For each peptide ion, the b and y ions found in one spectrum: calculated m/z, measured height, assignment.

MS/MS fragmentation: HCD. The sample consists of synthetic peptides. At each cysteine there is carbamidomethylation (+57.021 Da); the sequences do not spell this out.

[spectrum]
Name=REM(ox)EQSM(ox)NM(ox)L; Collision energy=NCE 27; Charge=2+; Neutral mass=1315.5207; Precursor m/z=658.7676
|| mass/charge || I(rel) || ion ||
|| 279.1373 || 18 || y2 ||
|| 286.1510 || 4 || b2 ||
|| 393.1802 || 17 || y3 ||
|| 433.1864 || 8 || b3 ||
|| 462.6811 || 4 || b7^2 ||
|| 519.7026 || 30 || b8^2 ||
|| 540.2156 || 5 || y4 ||
|| 562.2290 || 12 || b4 ||
|| 593.2203 || 100 || b9^2 ||
|| 690.2875 || 41 || b5 ||
|| 755.3062 || 2 || y6 ||
|| 777.3196 || 14 || b6 ||
|| 924.3550 || 33 || b7 ||
|| 1038.3979 || 26 || b8 ||
|| 1185.4333 || 4 || b9 ||

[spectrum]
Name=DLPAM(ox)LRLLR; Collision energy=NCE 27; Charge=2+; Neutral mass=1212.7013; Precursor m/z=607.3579
|| mass/charge || I(rel) || ion ||
|| 175.1190 || 10 || y1 ||
|| 229.1183 || 2 || b2 ||
|| 288.2030 || 1 || y2 ||
|| 326.1711 || 1 || b3 ||
|| 401.2871 || 1 || y3 ||
|| 493.3024 || 13 || y8^2 ||
|| 549.8444 || 100 || y9^2 ||
|| 670.4722 || 1 || y5 ||
|| 813.4287 || 1 || b7 ||
|| 888.5447 || 1 || y7 ||
|| 1039.5969 || 5 || b9 ||

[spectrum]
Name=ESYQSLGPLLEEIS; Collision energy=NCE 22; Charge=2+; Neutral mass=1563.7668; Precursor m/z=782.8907
|| mass/charge || I(rel) || ion ||
|| 106.0499 || 2 || y1 ||
|| 217.0819 || 2 || b2 ||
|| 219.1339 || 35 || y2 ||
|| 348.1765 || 9 || y3 ||
|| 380.1452 || 5 || b3 ||
|| 477.2191 || 18 || y4 ||
|| 508.2038 || 35 || b4 ||
|| 590.3032 || 11 || y5 ||
|| 595.2358 || 13 || b5 ||
|| 708.3199 || 68 || b6 ||
|| 765.3414 || 18 || b7 ||
|| 800.4400 || 24 || y7 ||
|| 857.4615 || 100 || y8 ||
|| 970.5455 || 11 || y9 ||
|| 975.4782 || 19 || b9 ||
|| 1057.5775 || 26 || y10 ||
|| 1088.5623 || 29 || b10 ||
|| 1185.6361 || 3 || y11 ||
|| 1217.6049 || 14 || b11 ||
|| 1346.6475 || 65 || b12 ||

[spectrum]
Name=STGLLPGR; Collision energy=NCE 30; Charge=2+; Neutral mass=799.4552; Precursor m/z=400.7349
|| mass/charge || I(rel) || ion ||
|| 175.1190 || 12 || y1 ||
|| 189.0870 || 19 || b2 ||
|| 221.6423 || 2 || y4^2 ||
|| 232.1404 || 2 || y2 ||
|| 246.1084 || 10 || b3 ||
|| 329.1932 || 65 || y3 ||
|| 357.2189 || 1 || y7^2 ||
|| 359.1925 || 4 || b4 ||
|| 442.2773 || 42 || y4 ||
|| 472.2766 || 1 || b5 ||
|| 555.3613 || 14 || y5 ||
|| 612.3828 || 100 || y6 ||
|| 713.4304 || 1 || y7 ||

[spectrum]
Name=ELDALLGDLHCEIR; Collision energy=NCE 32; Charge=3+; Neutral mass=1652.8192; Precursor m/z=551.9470
|| mass/charge || I(rel) || ion ||
|| 175.1190 || 7 || y1 ||
|| 243.1339 || 5 || b2 ||
|| 288.2030 || 18 || y2 ||
|| 357.6712 || 19 || y5^2 ||
|| 414.2133 || 23 || y6^2 ||
|| 417.2456 || 5 || y3 ||
|| 429.1980 || 3 || b4 ||
|| 471.7267 || 9 || y7^2 ||
|| 500.2375 || 73 || y8^2 ||
|| 542.2820 || 2 || b5 ||
|| 556.7795 || 100 || y9^2 ||
|| 577.2762 || 27 || y4 ||
|| 613.3215 || 34 || y10^2 ||
|| 648.8401 || 12 || y11^2 ||
|| 706.3536 || 18 || y12^2 ||
|| 714.3351 || 25 || y5 ||
|| 762.8956 || 1 || y13^2 ||
|| 827.4146 || 10 || b8 ||
|| 827.4193 || 10 || y6 ||
|| 942.4462 || 5 || y7 ||
|| 999.4677 || 33 || y8 ||
|| 1112.5518 || 11 || y9 ||
|| 1225.6357 || 1 || y10 ||
|| 1237.5881 || 1 || b11 ||

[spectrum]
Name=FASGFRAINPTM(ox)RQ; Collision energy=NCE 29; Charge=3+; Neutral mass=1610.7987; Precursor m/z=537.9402
|| mass/charge || I(rel) || ion ||
|| 147.0764 || 1 || y1 ||
|| 219.1128 || 21 || b2 ||
|| 276.1339 || 1 || y4^2 ||
|| 303.1775 || 1 || y2 ||
|| 306.1448 || 2 || b3 ||
|| 324.6603 || 9 || y5^2 ||
|| 333.6715 || 1 || b6^2 ||
|| 369.1901 || 1 || b7^2 ||
|| 381.6818 || 1 || y6^2 ||
|| 425.7321 || 1 || b8^2 ||
|| 438.2238 || 1 || y7^2 ||
|| 450.2129 || 2 || y3 ||
|| 473.7424 || 2 || y8^2 ||
|| 482.7536 || 1 || b9^2 ||
|| 551.2606 || 2 || y4 ||
|| 551.7929 || 1 || y9^2 ||
|| 625.3271 || 3 || y10^2 ||
|| 648.3134 || 12 || y5 ||
|| 653.8379 || 12 || y11^2 ||
|| 697.3539 || 100 || y12^2 ||
|| 732.8724 || 32 || y13^2 ||
|| 733.3721 || 21 || b13^2 ||
|| 737.3729 || 2 || b7 ||
|| 762.3563 || 3 || y6 ||
|| 850.4570 || 2 || b8 ||
|| 875.4404 || 1 || y7 ||
|| 946.4775 || 1 || y8 ||
|| 964.4999 || 4 || b9 ||

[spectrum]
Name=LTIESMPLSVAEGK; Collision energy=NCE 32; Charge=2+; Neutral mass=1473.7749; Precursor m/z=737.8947
|| mass/charge || I(rel) || ion ||
|| 147.1128 || 1 || y1 ||
|| 204.1343 || 9 || y2 ||
|| 215.1390 || 40 || b2 ||
|| 328.2231 || 2 || b3 ||
|| 333.1768 || 5 || y3 ||
|| 400.7292 || 6 || y8^2 ||
|| 404.2140 || 20 || y4 ||
|| 457.2657 || 4 || b4 ||
|| 466.2495 || 1 || y9^2 ||
|| 503.2824 || 8 || y5 ||
|| 574.2868 || 1 || y11^2 ||
|| 590.3144 || 15 || y6 ||
|| 630.8289 || 1 || y12^2 ||
|| 675.3382 || 1 || b6 ||
|| 703.3985 || 4 || y7 ||
|| 800.4512 || 100 || y8 ||
|| 931.4918 || 17 || y9 ||
|| 1018.5237 || 44 || y10 ||
|| 1147.5664 || 32 || y11 ||
|| 1260.6504 || 12 || y12 ||
|| 1361.6981 || 2 || y13 ||